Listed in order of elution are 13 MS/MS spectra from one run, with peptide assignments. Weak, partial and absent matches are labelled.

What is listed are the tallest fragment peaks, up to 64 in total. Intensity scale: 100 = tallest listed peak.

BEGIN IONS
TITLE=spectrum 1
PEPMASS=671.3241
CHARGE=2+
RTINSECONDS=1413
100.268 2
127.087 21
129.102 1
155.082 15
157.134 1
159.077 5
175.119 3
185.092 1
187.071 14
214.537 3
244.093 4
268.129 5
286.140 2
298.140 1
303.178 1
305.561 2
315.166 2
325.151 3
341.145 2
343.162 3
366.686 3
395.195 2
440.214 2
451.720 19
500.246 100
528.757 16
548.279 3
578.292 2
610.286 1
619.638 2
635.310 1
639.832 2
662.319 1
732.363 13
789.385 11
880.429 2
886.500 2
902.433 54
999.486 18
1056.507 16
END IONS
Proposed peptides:
  GEVGPP[Oxidation]GPSGSTGAR	75%
Fragment matches: 127.087 (int(GP-CO)); 155.082 (int(GP)); 159.077 (a2); 175.119 (y1); 185.092 (int(PS)); 187.071 (b2); 268.129 (b3-H2O); 286.140 (b3); 303.178 (y3); 315.166 (a4); 325.151 (b4-H2O); 343.162 (b4); 366.686 (y8++); 395.195 (y9++); 440.214 (b5); 451.720 (y10++); 500.246 (y11++); 528.757 (y12++); 548.279 (y6); 578.292 (y13++); 610.286 (b7); 635.310 (y7); 662.319 (p-H2O++); 732.363 (y8); 789.385 (y9); 902.433 (y10); 999.486 (y11); 1056.507 (y12)

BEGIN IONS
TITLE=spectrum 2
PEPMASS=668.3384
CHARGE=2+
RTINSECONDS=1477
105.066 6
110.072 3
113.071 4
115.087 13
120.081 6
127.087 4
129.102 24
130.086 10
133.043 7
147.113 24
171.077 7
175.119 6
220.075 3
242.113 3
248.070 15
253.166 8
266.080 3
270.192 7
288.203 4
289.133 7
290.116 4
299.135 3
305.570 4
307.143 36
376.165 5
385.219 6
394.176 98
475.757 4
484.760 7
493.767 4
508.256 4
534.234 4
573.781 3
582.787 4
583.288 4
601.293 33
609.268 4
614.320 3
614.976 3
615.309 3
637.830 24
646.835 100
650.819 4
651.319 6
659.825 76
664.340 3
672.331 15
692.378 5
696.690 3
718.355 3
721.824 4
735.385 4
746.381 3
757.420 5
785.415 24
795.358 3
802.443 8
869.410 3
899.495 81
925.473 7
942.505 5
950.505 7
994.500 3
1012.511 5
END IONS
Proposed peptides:
  IRDTDALR[Deamidated]SC[Carbamidomethyl]K	90%
Fragment matches: 129.102 (y1-H2O); 130.086 (y1-NH3); 133.043 (Imm-C(cam)); 147.113 (y1); 220.075 (int(SC[Carbamidomethyl]-CO)); 248.070 (int(SC[Carbamidomethyl])); 253.166 (b2-NH3); 270.192 (b2); 289.133 (y2-H2O); 290.116 (y2-NH3); 307.143 (y2); 376.165 (y3-H2O); 385.219 (b3); 394.176 (y3); 534.234 (y4-NH3); 583.288 (b5-H2O); 601.293 (b5); 659.825 (p-NH3++); 664.340 (y5); 672.331 (b6); 718.355 (y6-NH3); 735.385 (y6); 757.420 (a7); 785.415 (b7); 925.473 (b8-NH3); 942.505 (b8); 1012.511 (b9-NH3)

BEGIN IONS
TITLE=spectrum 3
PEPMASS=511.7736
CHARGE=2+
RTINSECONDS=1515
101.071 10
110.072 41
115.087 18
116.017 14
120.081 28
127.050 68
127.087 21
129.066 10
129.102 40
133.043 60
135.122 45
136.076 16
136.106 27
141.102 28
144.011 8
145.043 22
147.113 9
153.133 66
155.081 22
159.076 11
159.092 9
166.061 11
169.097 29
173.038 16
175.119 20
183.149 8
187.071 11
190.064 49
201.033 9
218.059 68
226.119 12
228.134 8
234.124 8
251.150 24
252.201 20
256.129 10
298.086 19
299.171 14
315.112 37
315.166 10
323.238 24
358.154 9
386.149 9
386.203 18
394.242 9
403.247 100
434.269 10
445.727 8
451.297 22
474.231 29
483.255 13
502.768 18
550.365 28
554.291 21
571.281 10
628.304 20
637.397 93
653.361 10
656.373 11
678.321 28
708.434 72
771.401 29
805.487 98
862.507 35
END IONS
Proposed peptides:
  C[Carbamidomethyl]GPASVQAVK[Label:13C(6)]	99%
Fragment matches: 101.071 (Imm-Q); 127.087 (int(GP-CO)); 133.043 (a1); 135.122 (y1-H2O); 136.106 (y1-NH3); 141.102 (int(PA-CO)); 153.133 (y1); 155.081 (int(GP)); 159.076 (int(AS)); 169.097 (int(PA)); 190.064 (a2); 218.059 (b2); 226.119 (int(GPA)); 228.134 (int(VQ)); 252.201 (y2); 256.129 (int(PAS)); 299.171 (int(VQA)); 315.112 (b3); 315.166 (int(SVQ)); 323.238 (y3); 358.154 (a4); 386.149 (b4); 386.203 (int(ASVQ)); 394.242 (y8-H2O++); 403.247 (y8++); 434.269 (y4-NH3); 451.297 (y4); 483.255 (int(PASVQ)); 502.768 (p-H2O++); 550.365 (y5); 554.291 (int(PASVQA)); 637.397 (y6); 708.434 (y7); 805.487 (y8); 862.507 (y9)

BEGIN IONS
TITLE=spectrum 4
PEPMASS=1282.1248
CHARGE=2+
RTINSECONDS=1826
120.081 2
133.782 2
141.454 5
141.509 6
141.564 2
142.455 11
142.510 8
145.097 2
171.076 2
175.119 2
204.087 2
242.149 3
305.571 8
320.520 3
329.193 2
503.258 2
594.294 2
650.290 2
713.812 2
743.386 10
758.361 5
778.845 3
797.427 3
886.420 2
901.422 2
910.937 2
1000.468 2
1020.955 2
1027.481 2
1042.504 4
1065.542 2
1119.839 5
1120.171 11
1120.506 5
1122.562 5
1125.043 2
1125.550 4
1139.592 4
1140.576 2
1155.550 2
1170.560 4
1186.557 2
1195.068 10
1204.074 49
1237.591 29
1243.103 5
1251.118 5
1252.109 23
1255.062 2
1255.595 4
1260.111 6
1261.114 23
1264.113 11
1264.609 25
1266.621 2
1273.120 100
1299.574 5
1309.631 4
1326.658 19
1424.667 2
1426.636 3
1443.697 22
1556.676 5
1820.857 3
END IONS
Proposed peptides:
  GSTGPAGIRGPNGDAGRP[Oxidation]GEP[Oxidation]GLMGPR	35%
Fragment matches: 171.076 (int(P[Oxidation]G)); 175.119 (y1); 242.149 (int(AGI)); 329.193 (y3); 743.386 (y7); 797.427 (b9); 910.937 (b20++); 1042.504 (y10); 1065.542 (b12); 1122.562 (b13); 1186.557 (b26-NH3++); 1195.068 (b26++); 1237.591 (b14); 1273.120 (p-H2O++); 1309.631 (y13-NH3); 1326.658 (y13); 1424.667 (y14-NH3); 1820.857 (b20)

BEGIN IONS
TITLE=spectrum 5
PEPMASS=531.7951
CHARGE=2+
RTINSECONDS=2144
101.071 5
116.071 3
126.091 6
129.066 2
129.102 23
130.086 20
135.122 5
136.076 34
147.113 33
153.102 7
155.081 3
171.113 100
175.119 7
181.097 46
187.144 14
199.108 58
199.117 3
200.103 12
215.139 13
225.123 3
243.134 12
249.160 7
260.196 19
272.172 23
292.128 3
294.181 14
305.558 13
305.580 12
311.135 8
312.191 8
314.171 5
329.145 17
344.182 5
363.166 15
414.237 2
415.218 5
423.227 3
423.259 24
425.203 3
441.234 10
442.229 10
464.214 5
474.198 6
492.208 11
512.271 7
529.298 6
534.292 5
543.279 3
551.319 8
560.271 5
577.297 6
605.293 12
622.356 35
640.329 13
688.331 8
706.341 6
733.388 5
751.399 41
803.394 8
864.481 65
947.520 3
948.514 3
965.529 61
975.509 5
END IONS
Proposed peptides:
  PTLEAQYIK	99%
Fragment matches: 101.071 (Imm-Q); 129.102 (y1-H2O); 130.086 (y1-NH3); 136.076 (Imm-Y); 147.113 (y1); 171.113 (a2); 181.097 (b2-H2O); 187.144 (int(TL-CO)); 199.108 (b2); 200.103 (int(AQ)); 215.139 (int(TL)); 225.123 (int(LE-H2O)); 243.134 (int(LE)); 260.196 (y2); 292.128 (int(QY)); 294.181 (b3-H2O); 311.135 (int(EAQ-H2O)); 312.191 (b3); 314.171 (int(LEA)); 329.145 (int(EAQ)); 344.182 (int(TLE)); 363.166 (int(AQY)); 415.218 (int(TLEA)); 423.227 (b4-H2O); 423.259 (y3); 441.234 (b4); 442.229 (int(LEAQ)); 492.208 (int(EAQY)); 512.271 (b5); 534.292 (y4-NH3); 551.319 (y4); 622.356 (y5); 640.329 (b6); 733.388 (y6-H2O); 751.399 (y6); 803.394 (b7); 864.481 (y7); 947.520 (y8-H2O); 948.514 (y8-H2O 13C); 965.529 (y8)

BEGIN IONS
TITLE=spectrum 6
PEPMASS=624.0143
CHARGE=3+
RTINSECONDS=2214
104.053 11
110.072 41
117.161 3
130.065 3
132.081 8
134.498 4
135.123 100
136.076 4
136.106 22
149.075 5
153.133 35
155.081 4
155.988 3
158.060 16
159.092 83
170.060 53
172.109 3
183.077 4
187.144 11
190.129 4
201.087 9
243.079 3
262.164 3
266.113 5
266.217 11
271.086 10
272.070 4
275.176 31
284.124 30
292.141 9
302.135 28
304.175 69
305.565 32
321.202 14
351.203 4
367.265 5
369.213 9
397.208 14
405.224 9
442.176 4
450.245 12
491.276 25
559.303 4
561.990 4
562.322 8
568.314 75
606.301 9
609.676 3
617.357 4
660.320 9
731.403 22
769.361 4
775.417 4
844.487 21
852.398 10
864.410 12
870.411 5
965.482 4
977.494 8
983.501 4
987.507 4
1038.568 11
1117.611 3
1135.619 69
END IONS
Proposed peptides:
  WK[Label:13C(6)]EATIPGHLNSYTIK[Label:13C(6)]	99%
Fragment matches: 110.072 (Imm-H); 135.123 (y1-H2O); 136.076 (Imm-Y); 136.106 (y1-NH3); 153.133 (y1); 155.081 (int(PG)); 159.092 (Imm-W); 183.077 (int(EA-H2O)); 201.087 (int(EA)); 266.217 (y2); 284.124 (int(EAT-H2O)); 292.141 (int(PGH)); 302.135 (int(EAT)); 304.175 (b2-NH3); 321.202 (b2); 367.265 (y3); 369.213 (int(TIPG)); 405.224 (int(IPGH)); 450.245 (b3); 491.276 (y8++); 559.303 (y10-H2O++); 561.990 (y15+++); 562.322 (y15+++ 13C); 568.314 (y10++); 606.301 (int(PGHLNS)); 617.357 (y5); 731.403 (y6); 775.417 (y14++); 844.487 (y7); 1038.568 (y9); 1117.611 (y10-H2O); 1135.619 (y10)

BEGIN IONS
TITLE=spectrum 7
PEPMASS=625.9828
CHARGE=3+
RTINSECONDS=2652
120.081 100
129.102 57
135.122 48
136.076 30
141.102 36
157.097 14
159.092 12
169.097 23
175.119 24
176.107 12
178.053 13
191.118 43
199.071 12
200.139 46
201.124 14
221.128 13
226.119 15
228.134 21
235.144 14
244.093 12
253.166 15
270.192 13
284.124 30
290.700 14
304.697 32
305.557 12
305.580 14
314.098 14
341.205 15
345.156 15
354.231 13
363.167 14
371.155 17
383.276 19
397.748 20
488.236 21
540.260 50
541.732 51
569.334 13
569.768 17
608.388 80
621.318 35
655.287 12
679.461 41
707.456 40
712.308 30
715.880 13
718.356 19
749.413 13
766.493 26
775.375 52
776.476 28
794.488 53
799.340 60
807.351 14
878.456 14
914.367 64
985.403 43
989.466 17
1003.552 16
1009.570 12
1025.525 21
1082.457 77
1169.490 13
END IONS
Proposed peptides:
  LRLPQVSPADSGDYVCR	99%
Fragment matches: 136.076 (Imm-Y); 141.102 (int(PA-CO)); 169.097 (int(PA)); 175.119 (y1); 200.139 (int(QV-CO)); 226.119 (int(PQ)); 228.134 (int(QV)); 253.166 (b2-NH3); 270.192 (b2); 284.124 (int(PAD)); 304.697 (b5++); 354.231 (b6++); 371.155 (int(SPAD)); 383.276 (b3); 397.748 (b7++); 540.260 (y4); 541.732 (y10++); 608.388 (b5); 655.287 (y5); 679.461 (a6); 707.456 (b6); 712.308 (y6); 766.493 (a7); 776.476 (b7-H2O); 794.488 (b7); 799.340 (y7); 914.367 (y8); 985.403 (y9); 1082.457 (y10); 1169.490 (y11)

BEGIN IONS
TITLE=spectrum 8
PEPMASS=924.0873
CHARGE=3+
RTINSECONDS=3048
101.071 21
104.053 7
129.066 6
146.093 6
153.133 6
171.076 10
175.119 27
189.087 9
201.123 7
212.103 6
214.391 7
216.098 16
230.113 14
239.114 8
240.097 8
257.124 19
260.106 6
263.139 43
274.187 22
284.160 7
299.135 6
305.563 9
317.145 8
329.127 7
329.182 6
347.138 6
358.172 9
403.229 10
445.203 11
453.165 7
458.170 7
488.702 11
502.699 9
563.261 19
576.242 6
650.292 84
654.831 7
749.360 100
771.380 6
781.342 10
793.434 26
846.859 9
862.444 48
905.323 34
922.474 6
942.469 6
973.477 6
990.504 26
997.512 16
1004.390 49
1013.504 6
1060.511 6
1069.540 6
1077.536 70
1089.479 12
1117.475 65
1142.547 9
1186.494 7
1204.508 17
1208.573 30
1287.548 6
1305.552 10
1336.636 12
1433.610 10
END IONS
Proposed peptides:
  SDDSDRNDVISTQQMSQIVSC[Carbamidomethyl]EVR at M+1	99%
Fragment matches: 101.071 (Imm-Q); 104.053 (Imm-M); 171.076 (int(ST-H2O)); 175.119 (y1); 189.087 (int(ST)); 201.123 (int(IS)); 212.103 (int(TQ-H2O)); 216.098 (int(SQ)); 230.113 (int(TQ)); 257.124 (int(QQ)); 260.106 (int(QM)); 274.187 (y2); 299.135 (int(STQ-H2O)); 317.145 (int(STQ)); 329.127 (int(QMS-H2O)); 329.182 (int(SQI)); 347.138 (int(QMS)); 358.172 (int(TQQ)); 403.229 (y3); 445.203 (int(STQQ)); 453.165 (b8++); 502.699 (b9++); 563.261 (y4); 650.292 (y5); 749.360 (y6); 781.342 (b14++); 846.859 (b15++); 862.444 (y7); 905.323 (b8); 973.477 (y8-NH3); 990.504 (y8); 1004.390 (b9); 1077.536 (y9); 1089.479 (a10); 1117.475 (b10); 1186.494 (b11-H2O); 1204.508 (b11); 1208.573 (y10); 1287.548 (b12-H2O); 1305.552 (b12); 1336.636 (y11); 1433.610 (b13)

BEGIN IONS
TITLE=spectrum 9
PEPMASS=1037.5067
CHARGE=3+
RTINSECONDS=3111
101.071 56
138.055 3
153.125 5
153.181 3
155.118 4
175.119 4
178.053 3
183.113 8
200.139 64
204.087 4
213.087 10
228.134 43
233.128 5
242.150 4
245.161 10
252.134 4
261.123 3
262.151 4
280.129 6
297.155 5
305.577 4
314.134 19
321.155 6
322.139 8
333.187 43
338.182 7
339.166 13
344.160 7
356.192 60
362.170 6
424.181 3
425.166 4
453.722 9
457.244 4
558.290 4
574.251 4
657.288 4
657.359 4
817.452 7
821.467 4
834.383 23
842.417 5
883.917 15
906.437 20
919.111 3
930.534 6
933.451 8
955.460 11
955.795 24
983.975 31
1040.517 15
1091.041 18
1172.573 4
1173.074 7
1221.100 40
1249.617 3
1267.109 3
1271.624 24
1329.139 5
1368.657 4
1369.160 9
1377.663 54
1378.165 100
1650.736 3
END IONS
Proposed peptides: no peptide assigned

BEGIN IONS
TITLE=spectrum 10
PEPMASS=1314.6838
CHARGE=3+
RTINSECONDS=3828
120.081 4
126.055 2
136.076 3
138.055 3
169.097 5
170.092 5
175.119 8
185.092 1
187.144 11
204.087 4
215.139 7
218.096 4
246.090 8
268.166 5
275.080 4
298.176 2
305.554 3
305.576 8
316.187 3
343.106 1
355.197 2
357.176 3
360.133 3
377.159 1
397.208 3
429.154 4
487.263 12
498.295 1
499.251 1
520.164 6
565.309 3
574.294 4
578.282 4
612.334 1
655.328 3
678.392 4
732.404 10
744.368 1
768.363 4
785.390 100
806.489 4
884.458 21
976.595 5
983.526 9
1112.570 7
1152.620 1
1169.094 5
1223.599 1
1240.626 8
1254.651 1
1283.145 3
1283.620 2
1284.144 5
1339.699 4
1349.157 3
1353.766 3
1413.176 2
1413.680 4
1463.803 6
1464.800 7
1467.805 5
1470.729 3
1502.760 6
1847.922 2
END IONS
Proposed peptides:
  TITPSLVEELKAANPDFPAVSSGIYVQEVVPNSPSQR at M+2	90%
Fragment matches: 120.081 (Imm-F); 136.076 (Imm-Y); 169.097 (int(PA)); 175.119 (y1); 185.092 (int(PS)); 187.144 (a2); 215.139 (b2); 268.166 (int(PAV)); 298.176 (b3-H2O); 316.187 (b3); 355.197 (int(PAVS)); 357.176 (int(VQE)); 487.263 (y4); 499.251 (int(PAVSSG)); 574.294 (y5); 655.328 (int(PSLVEE)); 768.363 (y7-NH3); 785.390 (y7); 884.458 (y8); 983.526 (y9); 1112.570 (y10); 1223.599 (y11-NH3); 1240.626 (y11); 1339.699 (y12); 1353.766 (b13); 1467.805 (b14); 1502.760 (y13)

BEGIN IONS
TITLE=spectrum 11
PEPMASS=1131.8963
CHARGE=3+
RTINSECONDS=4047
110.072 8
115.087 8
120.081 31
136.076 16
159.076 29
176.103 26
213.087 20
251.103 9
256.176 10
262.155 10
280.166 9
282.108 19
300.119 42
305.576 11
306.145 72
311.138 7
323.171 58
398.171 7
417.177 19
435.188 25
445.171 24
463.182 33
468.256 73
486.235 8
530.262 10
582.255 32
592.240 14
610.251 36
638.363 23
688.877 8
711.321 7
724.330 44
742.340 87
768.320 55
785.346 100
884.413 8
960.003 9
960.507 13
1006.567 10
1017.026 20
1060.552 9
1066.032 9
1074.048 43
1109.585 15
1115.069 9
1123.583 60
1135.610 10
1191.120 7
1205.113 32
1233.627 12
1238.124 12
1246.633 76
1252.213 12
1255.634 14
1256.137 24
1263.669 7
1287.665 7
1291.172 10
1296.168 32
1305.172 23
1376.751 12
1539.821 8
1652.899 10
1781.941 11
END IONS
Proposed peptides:
  RVPDGLPSALEQLYLEHNNVYTVPDSYFR[Deamidated]	75%
Fragment matches: 110.072 (Imm-H); 120.081 (b2-NH3++); 136.076 (Imm-Y); 159.076 (y1-NH3); 176.103 (y1); 213.087 (int(PD)); 251.103 (int(SY)); 256.176 (b2); 282.108 (int(PDS-H2O)); 300.119 (int(PDS)); 306.145 (y2-NH3); 311.138 (int(YF)); 323.171 (y2); 398.171 (int(SYF)); 463.182 (int(PDSY)); 468.256 (b4); 486.235 (y3); 610.251 (int(PDSYF)); 638.363 (b6); 688.877 (b13++); 768.320 (y6-NH3); 785.346 (y6); 884.413 (y7); 960.003 (b17++); 960.507 (b17++ 13C); 1006.567 (b10); 1017.026 (b18++); 1074.048 (b19++); 1115.069 (b20-NH3++); 1123.583 (b20++); 1135.610 (b11); 1205.113 (b21++); 1246.633 (b12-NH3); 1255.634 (b22++); 1256.137 (b22++ 13C); 1263.669 (b12); 1296.168 (b23-H2O++); 1305.172 (b23++); 1376.751 (b13); 1539.821 (b14); 1652.899 (b15); 1781.941 (b16)

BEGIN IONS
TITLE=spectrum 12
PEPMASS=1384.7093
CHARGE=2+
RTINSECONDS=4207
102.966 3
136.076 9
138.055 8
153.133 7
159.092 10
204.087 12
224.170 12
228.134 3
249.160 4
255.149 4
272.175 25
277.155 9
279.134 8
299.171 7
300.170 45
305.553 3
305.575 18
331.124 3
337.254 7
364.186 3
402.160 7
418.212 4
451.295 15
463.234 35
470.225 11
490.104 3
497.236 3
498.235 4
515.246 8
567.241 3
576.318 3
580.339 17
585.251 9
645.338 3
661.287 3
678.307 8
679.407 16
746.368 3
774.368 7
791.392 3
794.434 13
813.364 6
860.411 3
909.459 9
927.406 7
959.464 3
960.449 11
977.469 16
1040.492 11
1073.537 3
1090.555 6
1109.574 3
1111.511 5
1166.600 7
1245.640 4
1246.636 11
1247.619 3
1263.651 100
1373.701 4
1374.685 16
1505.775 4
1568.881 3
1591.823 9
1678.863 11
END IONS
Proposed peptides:
  WLYLSENALSSLQPGSLDDVENLAK[Label:13C(6)]	99%
Fragment matches: 136.076 (Imm-Y); 153.133 (y1); 159.092 (Imm-W); 224.170 (y2); 228.134 (int(NL)); 249.160 (int(LY-CO)); 272.175 (a2); 277.155 (int(LY)); 299.171 (int(NAL)); 300.170 (b2); 331.124 (int(SEN)); 337.254 (y3); 364.186 (int(YLS)); 402.160 (int(SENA)); 451.295 (y4); 463.234 (b3); 470.225 (int(PGSLD)); 576.318 (b4); 580.339 (y5); 585.251 (int(PGSLDD)); 645.338 (b5-H2O); 679.407 (y6); 794.434 (y7); 909.459 (y8); 959.464 (b8-H2O); 960.449 (b8-NH3); 977.469 (b8); 1073.537 (b9-NH3); 1090.555 (b9); 1109.574 (y10); 1166.600 (y11); 1245.640 (y12-H2O); 1263.651 (y12); 1373.701 (y13-H2O); 1374.685 (y13-NH3); 1591.823 (y15); 1678.863 (y16)

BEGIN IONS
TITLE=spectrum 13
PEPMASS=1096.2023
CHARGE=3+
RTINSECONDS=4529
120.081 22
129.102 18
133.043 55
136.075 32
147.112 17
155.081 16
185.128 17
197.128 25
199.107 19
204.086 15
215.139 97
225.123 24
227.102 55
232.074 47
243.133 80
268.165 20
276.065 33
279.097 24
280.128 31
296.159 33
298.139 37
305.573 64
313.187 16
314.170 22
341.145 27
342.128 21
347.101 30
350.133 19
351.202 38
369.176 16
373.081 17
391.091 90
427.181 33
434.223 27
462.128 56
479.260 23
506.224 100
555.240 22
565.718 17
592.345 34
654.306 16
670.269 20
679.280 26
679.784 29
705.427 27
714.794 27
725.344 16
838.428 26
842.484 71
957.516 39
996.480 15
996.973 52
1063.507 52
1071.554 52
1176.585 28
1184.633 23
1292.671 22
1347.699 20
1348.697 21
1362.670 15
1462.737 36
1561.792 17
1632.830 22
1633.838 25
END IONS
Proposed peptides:
  ELAC[Carbamidomethyl]DDPEAEQVALLAVDYLNN[Deamidated]HLLQGFK	95%
  ELAC[Carbamidomethyl]DDPEAEQVALLAVDYLN[Deamidated]NHLLQGFK	5%
Too few site-determining ions to place the modification firmly.
Fragment matches, assuming the first: 120.081 (Imm-F); 129.102 (y1-H2O); 133.043 (Imm-C(cam)); 136.075 (Imm-Y); 147.112 (y1); 215.139 (a2); 225.123 (b2-H2O); 243.133 (b2); 280.128 (int(PEA-H2O)); 296.159 (b3-H2O); 298.139 (int(PEA)); 314.170 (b3); 342.128 (int(DPE)); 347.101 (int(AC[Carbamidomethyl]D)); 351.202 (y3); 391.091 (int(C[Carbamidomethyl]DD)); 427.181 (int(PEAE)); 462.128 (int(AC[Carbamidomethyl]DD)); 479.260 (y4); 506.224 (int(DYLN)); 555.240 (int(PEAEQ)); 592.345 (y5); 654.306 (int(PEAEQV)); 705.427 (y6); 842.484 (y7); 957.516 (y8); 1071.554 (y9); 1184.633 (y10); 1347.699 (y11); 1348.697 (y11 13C); 1462.737 (y12); 1561.792 (y13); 1632.830 (y14); 1633.838 (y14 13C)

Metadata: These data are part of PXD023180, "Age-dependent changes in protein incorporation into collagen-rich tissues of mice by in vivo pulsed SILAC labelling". Source species: Mus musculus. The sample: treatment: pulsed SILAC heavy lysine diet. The digestion used trypsin. Fragmentation: HCD.